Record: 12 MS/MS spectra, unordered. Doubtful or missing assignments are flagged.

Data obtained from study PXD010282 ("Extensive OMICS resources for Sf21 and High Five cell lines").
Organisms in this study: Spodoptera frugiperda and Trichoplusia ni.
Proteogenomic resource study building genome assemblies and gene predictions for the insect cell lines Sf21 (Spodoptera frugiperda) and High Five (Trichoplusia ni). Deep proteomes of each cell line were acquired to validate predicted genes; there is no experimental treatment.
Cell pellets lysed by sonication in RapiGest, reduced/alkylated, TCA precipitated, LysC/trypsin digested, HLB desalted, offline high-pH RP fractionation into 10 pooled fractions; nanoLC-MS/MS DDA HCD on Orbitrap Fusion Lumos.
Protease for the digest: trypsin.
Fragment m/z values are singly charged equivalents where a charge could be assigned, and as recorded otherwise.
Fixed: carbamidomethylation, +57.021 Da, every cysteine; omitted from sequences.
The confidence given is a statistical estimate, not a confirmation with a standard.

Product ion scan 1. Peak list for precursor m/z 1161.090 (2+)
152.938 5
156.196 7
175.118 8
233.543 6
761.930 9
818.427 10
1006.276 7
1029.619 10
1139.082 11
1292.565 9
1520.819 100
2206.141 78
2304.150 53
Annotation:
175.118: y1
1520.819: y13
818.427: y14²⁺
2206.141: y20
1292.565: b12
Ranked matches:
1. DVVLGSDDYGRDLATVQTLQR (90%)

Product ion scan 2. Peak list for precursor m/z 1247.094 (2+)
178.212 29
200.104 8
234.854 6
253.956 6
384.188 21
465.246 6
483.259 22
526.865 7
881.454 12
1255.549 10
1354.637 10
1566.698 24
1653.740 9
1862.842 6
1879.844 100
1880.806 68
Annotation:
881.454: y8
1255.549: y12
1354.637: y13
1566.698: y15
1653.740: y16
1879.844: y18
200.104: b2
384.188: b4-H2O
483.259: b5-H2O
Ranked matches:
1. AQTTVIPESPDVSGDDSFISASNR (90%)

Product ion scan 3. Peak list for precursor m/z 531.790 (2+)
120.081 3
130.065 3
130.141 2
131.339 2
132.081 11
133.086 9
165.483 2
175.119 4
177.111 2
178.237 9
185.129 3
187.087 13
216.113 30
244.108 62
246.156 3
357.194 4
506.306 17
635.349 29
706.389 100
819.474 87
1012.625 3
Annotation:
175.119: y1
246.156: y2
506.306: y4
635.349: y5
706.389: y6
819.474: y7
244.108: b2
357.194: b3
216.113: a2
185.129: int LA
120.081: immonium F
Ranked matches:
1. GWLAEFLAR (99%)

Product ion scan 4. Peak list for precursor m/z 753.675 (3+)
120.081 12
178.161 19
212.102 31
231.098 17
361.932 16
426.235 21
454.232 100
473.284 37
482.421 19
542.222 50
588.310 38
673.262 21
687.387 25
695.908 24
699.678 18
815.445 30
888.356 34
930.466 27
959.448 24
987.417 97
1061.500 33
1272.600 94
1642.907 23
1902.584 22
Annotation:
473.284: y4
588.310: y5
687.387: y6
815.445: y7
930.466: y8
1061.500: y9
1272.600: y11
542.222: b4
673.262: b5
888.356: b7
987.417: b8
212.102: int PN
Ranked matches:
1. SMWHMSQVPNMDQVDNAIR (99%)

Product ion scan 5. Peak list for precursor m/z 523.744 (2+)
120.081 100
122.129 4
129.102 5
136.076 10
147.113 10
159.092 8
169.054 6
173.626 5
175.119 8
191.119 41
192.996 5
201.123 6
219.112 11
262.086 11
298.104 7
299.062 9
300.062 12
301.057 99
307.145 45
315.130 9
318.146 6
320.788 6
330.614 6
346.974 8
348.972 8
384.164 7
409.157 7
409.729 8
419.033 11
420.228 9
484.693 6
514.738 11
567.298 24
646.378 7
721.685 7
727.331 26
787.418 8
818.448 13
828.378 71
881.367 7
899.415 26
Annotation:
147.113: y1
307.145: y2
420.228: y3
567.298: y4
727.331: y5
828.378: y6
899.415: y7
219.112: b2
129.102: y1-H2O
191.119: a2
514.738: parent-H2O²⁺
262.086: int TC
409.157: int TCF
120.081: immonium F
Ranked matches:
1. FATCFICK (99%)

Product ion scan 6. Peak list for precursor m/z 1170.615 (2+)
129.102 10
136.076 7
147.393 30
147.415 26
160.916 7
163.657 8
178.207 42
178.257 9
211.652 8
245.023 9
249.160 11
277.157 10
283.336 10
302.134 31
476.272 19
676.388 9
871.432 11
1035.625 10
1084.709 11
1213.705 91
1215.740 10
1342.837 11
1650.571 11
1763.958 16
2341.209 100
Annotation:
476.272: y4
676.388: y6
1213.705: y11
277.157: b2
129.102: y1-H2O
249.160: a2
302.134: int TEA
136.076: immonium Y
Ranked matches:
1. YLTEAYEEKPDLIVTVSELK (60%)

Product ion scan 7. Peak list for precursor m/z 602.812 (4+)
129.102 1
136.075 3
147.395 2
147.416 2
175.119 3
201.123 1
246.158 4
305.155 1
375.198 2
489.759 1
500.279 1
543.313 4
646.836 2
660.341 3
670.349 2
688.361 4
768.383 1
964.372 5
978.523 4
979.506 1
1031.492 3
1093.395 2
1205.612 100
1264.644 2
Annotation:
768.383: y6
978.523: y8
489.759: y8²⁺
1264.644: y11
500.279: b4
688.361: b6
1031.492: b9
129.102: y1-H2O
670.349: b6-H2O
Ranked matches:
1. LRETTSIDDLGTQPLMHPQQK (90%)

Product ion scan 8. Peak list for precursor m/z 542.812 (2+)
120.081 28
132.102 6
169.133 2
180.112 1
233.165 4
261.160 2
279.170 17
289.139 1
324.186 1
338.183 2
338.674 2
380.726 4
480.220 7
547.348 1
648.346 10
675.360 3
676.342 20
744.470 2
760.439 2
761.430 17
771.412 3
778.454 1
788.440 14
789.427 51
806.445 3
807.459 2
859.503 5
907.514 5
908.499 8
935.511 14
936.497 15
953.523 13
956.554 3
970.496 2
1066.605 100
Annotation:
132.102: y1
279.170: y2
744.470: y6
859.503: y7
956.554: y8
806.445: b7
953.523: b8
261.160: y2-H2O
480.220: b4-NH3
289.139: b5-NH3²⁺
675.360: b6-H2O
676.342: b6-NH3
338.183: b6-H2O²⁺
338.674: b6-NH3²⁺
788.440: b7-H2O
789.427: b7-NH3
935.511: b8-H2O
936.497: b8-NH3
778.454: a7
120.081: immonium F
Ranked matches:
1. QPDRPVLFL (99%)

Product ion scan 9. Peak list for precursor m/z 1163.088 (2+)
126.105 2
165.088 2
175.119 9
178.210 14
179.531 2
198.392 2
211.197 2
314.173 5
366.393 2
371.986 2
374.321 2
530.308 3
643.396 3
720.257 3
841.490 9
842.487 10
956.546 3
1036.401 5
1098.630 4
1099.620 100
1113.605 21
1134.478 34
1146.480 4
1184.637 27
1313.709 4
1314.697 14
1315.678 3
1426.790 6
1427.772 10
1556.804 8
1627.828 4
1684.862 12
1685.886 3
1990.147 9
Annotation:
175.119: y1
530.308: y4
643.396: y5
841.490: y7
1113.605: y10
1184.637: y11
1426.790: y13
314.173: b3
Ranked matches:
1. LEAAEQGAELEAGTNPTLQQVR (90%)

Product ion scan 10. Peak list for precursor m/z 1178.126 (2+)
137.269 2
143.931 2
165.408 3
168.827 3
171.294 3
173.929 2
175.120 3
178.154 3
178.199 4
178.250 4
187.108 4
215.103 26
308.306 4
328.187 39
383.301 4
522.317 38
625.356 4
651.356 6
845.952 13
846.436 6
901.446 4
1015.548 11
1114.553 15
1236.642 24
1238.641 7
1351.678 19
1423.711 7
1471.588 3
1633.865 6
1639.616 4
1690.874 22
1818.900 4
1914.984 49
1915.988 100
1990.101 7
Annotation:
175.120: y1
522.317: y4
651.356: y5
1236.642: y10
1351.678: y11
1914.984: y17
215.103: b2
328.187: b3
187.108: a2
1915.988: y17 13C
Ranked matches:
1. DVILPQGPLADFSHTIEPHLR (90%)

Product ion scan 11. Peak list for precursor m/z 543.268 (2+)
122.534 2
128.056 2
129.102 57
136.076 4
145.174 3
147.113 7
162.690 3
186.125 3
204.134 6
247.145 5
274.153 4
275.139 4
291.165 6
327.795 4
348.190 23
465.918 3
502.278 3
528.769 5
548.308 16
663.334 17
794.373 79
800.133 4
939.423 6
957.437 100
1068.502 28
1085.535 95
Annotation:
147.113: y1
204.134: y2
291.165: y3
348.190: y4
548.308: y6
663.334: y7
794.373: y8
957.437: y9
939.423: b9
129.102: y1-H2O
186.125: y2-H2O
274.153: b2-H2O
275.139: b2-NH3
1085.535: parent
136.076: immonium Y
Ranked matches:
1. KYMDSLGSGK (99%)

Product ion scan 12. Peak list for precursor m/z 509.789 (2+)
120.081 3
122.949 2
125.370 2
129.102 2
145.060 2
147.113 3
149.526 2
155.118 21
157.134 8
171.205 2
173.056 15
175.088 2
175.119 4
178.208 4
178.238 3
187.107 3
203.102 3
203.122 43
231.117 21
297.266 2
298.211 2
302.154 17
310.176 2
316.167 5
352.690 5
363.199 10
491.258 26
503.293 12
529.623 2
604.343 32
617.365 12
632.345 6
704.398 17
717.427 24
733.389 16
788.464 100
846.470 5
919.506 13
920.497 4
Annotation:
175.119: y1
363.199: y3
491.258: y4
604.343: y5
717.427: y6
788.464: y7
919.506: y8
231.117: b2
302.154: b3
203.122: a2
298.211: int ALL
316.167: int MAL
Ranked matches:
1. VMALLQSTR (99%)